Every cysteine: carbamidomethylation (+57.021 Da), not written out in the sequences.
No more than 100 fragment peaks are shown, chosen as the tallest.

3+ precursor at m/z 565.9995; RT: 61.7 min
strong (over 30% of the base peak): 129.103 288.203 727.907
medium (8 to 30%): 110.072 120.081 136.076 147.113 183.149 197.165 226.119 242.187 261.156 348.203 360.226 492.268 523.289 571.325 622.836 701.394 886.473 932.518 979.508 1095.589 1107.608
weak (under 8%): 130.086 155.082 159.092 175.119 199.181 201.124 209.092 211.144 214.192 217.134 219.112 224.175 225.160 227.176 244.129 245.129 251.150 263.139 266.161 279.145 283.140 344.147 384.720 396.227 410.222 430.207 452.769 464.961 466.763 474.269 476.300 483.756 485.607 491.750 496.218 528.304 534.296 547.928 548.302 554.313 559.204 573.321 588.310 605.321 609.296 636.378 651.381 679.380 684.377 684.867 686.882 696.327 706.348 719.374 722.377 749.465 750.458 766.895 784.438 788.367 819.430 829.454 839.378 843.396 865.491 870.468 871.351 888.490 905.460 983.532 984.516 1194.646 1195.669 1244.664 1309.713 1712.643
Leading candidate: KIPIHKDDLLYVNK
Confidence in the match: 0.99
Cleavages seen: 11 of 13; Protein match: Protein Wnt-16 (WNT16, Q9UBV4); Protein positions: 276-289; Neutral mass: 1694.977 Da; Order not shown by the fragments: K1-I2
Annotated peaks:
110.072 imm(H)
129.103 y1-18
130.086 y1-17
136.076 imm(Y)
147.113 y1
214.192 a2
224.175 b2-18
225.160 b2-17
242.187 b2
244.129 y2-17
261.156 y2
344.147 internal-DDL
348.203 internal-PIH
360.226 y3
474.269 b8^2+
476.300 internal-PIHK
485.607 y12^3+
496.218 internal-HKDD
523.289 y4
554.313 y9^2+
622.836 y10^2+
636.378 y5
679.380 y11^2+
727.907 y12^2+
749.465 y6
979.508 y8
1107.608 y9
1244.664 y10

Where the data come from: Sample source (organism): Homo sapiens. Enzyme: trypsin. MS/MS fragmentation: HCD.